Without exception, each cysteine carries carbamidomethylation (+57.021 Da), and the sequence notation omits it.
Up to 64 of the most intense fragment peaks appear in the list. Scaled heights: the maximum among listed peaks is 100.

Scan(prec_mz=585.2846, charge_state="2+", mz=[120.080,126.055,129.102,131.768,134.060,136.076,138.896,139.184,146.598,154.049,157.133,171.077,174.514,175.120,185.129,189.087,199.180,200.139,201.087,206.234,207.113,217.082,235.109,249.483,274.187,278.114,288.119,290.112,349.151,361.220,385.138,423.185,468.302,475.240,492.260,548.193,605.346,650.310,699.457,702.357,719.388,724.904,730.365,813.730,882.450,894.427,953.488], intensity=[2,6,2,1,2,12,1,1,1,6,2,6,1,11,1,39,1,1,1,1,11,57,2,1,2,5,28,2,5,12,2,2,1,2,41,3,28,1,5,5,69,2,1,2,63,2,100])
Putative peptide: SEAYNIMSVR
Probability correct: 99%
Modifications: none
Calculated mass: 1168.5547 Da
Precursor error: -0.0 ppm
Explained intensity: 89%
Bond coverage: 8 of 9
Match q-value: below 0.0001
Precursor neutral mass: 1168.555 Da
Stretches of unproven order: S1-E2
Annotation:
136.076  immonium Y
175.120  y1
189.087  a2
201.087  internal EA
207.113  internal AY-CO
217.082  b2
235.109  internal AY
274.187  y2
278.114  internal YN
288.119  b3
349.151  internal AYN
361.220  y3
492.260  y4
548.193  b5-NH3
605.346  y5
702.357  y6-NH3
719.388  y6
882.450  y7
953.488  y8

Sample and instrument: Species listed for the study: Spodoptera frugiperda and Trichoplusia ni. Conditions of this sample: strain: High Five; material: cells; extract: tryptic peptides, high pH reversed-phase prefractionated; method: MaxQuant Andromeda peak list, HCD FTMS. Digest: trypsin. Processing: isotope clusters collapsed and converted to charge 1; other peaks left as measured.